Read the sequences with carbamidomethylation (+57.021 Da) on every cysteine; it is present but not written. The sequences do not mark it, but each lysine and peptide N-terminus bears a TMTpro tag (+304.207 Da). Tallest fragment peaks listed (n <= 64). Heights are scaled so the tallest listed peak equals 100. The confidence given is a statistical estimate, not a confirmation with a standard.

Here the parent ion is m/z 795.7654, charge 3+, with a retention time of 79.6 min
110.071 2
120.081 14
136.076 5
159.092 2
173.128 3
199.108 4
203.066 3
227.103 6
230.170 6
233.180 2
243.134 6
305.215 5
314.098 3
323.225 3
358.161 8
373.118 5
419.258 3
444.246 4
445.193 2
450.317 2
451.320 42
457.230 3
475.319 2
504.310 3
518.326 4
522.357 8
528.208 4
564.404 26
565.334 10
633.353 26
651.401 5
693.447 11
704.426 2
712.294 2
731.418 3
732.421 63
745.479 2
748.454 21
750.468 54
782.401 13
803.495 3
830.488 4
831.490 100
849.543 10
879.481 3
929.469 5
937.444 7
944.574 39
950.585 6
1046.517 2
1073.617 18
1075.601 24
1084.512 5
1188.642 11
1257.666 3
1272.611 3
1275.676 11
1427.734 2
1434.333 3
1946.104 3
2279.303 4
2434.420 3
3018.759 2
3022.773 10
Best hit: NVDVVLEDSCTVGEIK - 0.99
Calculated monoisotopic mass: 2384.2754 Da
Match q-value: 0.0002
From protein: FAS-associated factor 1 (Faf1, Q924K2)
Species: Rattus norvegicus
Observed mass: 2384.274 Da
Stretches of unproven order: none
Ion assignments:
110.071 2 ?
120.081 14 ?
136.076 5 ?
159.092 2 ?
173.128 3 ?
199.108 4 ?
203.066 3 internal-DS
227.103 6 ?
230.170 6 ?
233.180 2 ?
243.134 6 internal-LE
305.215 5 tag ion
314.098 3 ?
323.225 3 ?
358.161 8 internal-LED
373.118 5 ?
419.258 3 b(1)
444.246 4 ?
445.193 2 internal-LEDS
450.317 2 ?
451.320 42 y(1)
457.230 3 internal-VLED
475.319 2 ?
504.310 3 ?
518.326 4 b(2)
522.357 8 ?
528.208 4 ?
564.404 26 y(2)
565.334 10 ?
633.353 26 b(3)
651.401 5 ?
693.447 11 y(3)
704.426 2 a(4)
712.294 2 ?
731.418 3 ?
732.421 63 b(4)
745.479 2 ?
748.454 21 ?
750.468 54 y(4)
782.401 13 ?
803.495 3 a(5)
830.488 4 ?
831.490 100 b(5)
849.543 10 y(5)
879.481 3 ?
929.469 5 ?
937.444 7 ?
944.574 39 b(6)
950.585 6 y(6)
1046.517 2 ?
1073.617 18 b(7)
1075.601 24 ?
1084.512 5 ?
1188.642 11 b(8)
1257.666 3 b(9)-H2O
1272.611 3 ?
1275.676 11 b(9)
1427.734 2 ?
1434.333 3 ?
1946.104 3 ?
2279.303 4 ?
2434.420 3 ?
3018.759 2 ?
3022.773 10 ?

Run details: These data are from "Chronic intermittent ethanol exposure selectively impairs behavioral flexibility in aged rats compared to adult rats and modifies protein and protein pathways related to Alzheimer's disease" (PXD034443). The sample analysed here came from Rattus norvegicus. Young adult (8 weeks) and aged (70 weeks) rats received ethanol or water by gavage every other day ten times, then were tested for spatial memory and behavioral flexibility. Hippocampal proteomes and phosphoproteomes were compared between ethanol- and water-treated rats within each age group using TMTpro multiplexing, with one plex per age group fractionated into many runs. Experimental condition: material: hippocampus; time: young adult (8 weeks old at start); tmt mix: ethanol gavage and water gavage rats; fraction: 16. Digestion: trypsin. Acquisition was done on Q Exactive HF.